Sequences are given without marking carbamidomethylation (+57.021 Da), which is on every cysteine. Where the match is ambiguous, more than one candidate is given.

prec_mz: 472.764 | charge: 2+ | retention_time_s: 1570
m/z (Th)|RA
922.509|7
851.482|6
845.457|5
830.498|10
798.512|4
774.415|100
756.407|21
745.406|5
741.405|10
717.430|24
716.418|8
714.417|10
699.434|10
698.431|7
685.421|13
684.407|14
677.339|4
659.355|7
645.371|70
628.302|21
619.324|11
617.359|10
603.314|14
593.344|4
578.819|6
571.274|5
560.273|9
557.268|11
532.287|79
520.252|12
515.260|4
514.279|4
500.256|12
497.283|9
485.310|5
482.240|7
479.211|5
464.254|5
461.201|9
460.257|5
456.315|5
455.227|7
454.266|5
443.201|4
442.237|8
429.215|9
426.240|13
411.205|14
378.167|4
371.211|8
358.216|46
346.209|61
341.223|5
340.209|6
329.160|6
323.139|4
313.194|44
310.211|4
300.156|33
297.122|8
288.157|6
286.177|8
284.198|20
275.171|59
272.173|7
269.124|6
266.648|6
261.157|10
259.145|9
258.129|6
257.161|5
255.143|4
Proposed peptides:
* GLELWAAGK - confident, 99%
PTMs: none; Molecular formula: C44H69N11O12; Monoisotopic mass: 943.5127 Da; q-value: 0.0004; Taxon: Myxococcus xanthus; Neutral mass: 943.513 Da
Fragment assignments:
257.161 y3-18
266.648 y5^2+
275.171 y3
300.156 b3
329.160 int WAA
346.209 y4
371.211 int LWA
411.205 int ELW-18
429.215 int ELW
464.254 p-17^2+
515.260 y5-17
532.287 y5
645.371 y6
756.407 y7-18
774.415 y7

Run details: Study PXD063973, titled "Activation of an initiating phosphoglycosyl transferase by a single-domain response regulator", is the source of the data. Organism of origin: Myxococcus xanthus DK 1622. Conditions of this sample: strain: DK1622 background; material: cells. Enzyme: trypsin. MS instrument: Orbitrap Exploris 480 | fragmentation: HCD.